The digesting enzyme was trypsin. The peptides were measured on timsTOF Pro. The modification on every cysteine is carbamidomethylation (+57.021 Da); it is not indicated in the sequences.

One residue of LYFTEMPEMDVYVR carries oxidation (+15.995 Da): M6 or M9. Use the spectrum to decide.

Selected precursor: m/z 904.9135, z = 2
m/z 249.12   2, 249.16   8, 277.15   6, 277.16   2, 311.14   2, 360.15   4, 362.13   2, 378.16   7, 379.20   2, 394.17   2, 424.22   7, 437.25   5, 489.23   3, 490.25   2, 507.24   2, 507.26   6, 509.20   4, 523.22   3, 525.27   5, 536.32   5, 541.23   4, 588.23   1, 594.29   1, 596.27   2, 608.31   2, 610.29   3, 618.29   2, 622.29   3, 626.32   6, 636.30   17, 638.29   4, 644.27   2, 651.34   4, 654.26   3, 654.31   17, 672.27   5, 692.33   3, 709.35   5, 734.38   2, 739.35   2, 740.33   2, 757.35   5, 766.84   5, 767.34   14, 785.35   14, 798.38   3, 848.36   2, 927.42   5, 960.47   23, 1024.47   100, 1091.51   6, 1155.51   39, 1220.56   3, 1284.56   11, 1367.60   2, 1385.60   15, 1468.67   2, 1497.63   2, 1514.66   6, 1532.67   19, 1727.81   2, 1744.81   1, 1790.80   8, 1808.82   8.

The peptide is LYFTEMPEM[Oxidation]DVYVR; the site is M9. Fits M9, not M6: b6 at 785.35, y7 at 927.42 and y8 at 1024.47.

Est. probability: 99%
Fragment matches:
- int. FT, 249.12
- a2, 249.16
- b2, 277.15
- int. YF, 311.14
- int. FTE-H2O, 360.15
- int. TEM, 362.13
- int. FTE, 378.16
- b3, 424.22
- y3, 437.25
- b4-H2O, 507.26
- int. FTEM, 509.20
- b4, 525.27
- y4, 536.32
- int. YFTE, 541.23
- int. PEM[Oxidation]DV, 588.23
- a5, 626.32
- b5-H2O, 636.30
- y5, 651.34
- b5, 654.31
- y6-CH4SO, 734.38
- a6, 757.35
- y12^2, 766.84
- b6-H2O, 767.34
- b6, 785.35
- y6, 798.38
- y13^2, 848.36
- y7, 927.42
- y8-CH4SO, 960.47
- y8, 1024.47
- y9-CH4SO, 1091.51
- y9, 1155.51
- y10-CH4SO, 1220.56
- y10, 1284.56
- y11-H2O, 1367.60
- y11, 1385.60
- y12-CH4SO, 1468.67
- y12-H2O, 1514.66
- y12, 1532.67
- precursor, 1808.82